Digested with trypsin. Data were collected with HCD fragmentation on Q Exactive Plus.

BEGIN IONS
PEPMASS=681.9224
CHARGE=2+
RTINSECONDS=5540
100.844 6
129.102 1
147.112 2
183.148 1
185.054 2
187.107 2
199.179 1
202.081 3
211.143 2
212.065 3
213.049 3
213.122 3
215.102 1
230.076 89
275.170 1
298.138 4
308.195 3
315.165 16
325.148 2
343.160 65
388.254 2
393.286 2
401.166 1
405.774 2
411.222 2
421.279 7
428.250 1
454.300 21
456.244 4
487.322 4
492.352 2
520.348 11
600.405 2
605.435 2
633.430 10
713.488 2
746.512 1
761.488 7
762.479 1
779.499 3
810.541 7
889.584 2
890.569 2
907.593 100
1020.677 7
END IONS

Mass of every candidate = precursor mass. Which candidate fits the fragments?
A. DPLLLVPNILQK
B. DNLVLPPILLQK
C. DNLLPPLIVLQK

Final answer: C, DNLLPPLIVLQK. Count of matched b and y ions: 3 for A, 6 for B and 14 for C.

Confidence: very strong
Peaks accounted for:
ion	m/z
y1-H2O+	129.102
y1+	147.112
LP-CO internal	183.148
a2+	202.081
LP internal	211.143
b2-H2O+	212.065
b2-NH3+	213.049
b2+	230.076
y2+	275.170
LPP internal	308.195
a3+	315.165
b3-H2O+	325.148
b3+	343.160
y3+	388.254
y7++	405.774
LLPP internal	421.279
a4+	428.250
y8++	454.300
b4+	456.244
y4+	487.322
PPLIV internal	520.348
y5+	600.405
PPLIVL internal	633.430
y6+	713.488
y7+	810.541
y8-NH3+	890.569
y8+	907.593
y9+	1020.677